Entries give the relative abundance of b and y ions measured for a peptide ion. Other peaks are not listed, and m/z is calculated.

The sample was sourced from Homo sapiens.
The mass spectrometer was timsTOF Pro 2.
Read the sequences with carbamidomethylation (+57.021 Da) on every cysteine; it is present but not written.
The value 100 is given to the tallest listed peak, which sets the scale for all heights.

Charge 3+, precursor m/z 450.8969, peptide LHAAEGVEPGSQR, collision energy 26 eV
544.284 100 = y5
447.231 28 = y4
579.289 23 = b6
251.150 21 = b2
678.357 21 = b7
393.224 20 = b4
390.210 15 = y3
673.326 15 = y6
772.395 15 = y7
807.400 13 = b8
522.267 13 = b5
961.474 12 = b10
272.646 11 = y5²⁺
303.178 9 = y2
322.187 9 = b3

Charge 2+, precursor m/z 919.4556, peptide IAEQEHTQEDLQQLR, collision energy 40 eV
571.272 100 = b5
772.431 75 = y6
657.404 51 = y5
1181.507 24 = b10
708.331 22 = b6
1130.580 22 = y9

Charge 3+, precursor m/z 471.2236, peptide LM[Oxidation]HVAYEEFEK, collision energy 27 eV
681.309 100 = y5
276.155 96 = y2
423.224 88 = y3
398.186 87 = b3
284.649 78 = b5²⁺
568.291 76 = b5
497.254 68 = b4
576.272 68 = y9²⁺
422.690 63 = y6²⁺
649.790 56 = y10²⁺
915.409 49 = y7
731.354 44 = b6
1014.478 44 = y8
495.223 37 = b8²⁺
844.372 35 = y6
989.440 32 = b8
552.266 29 = y4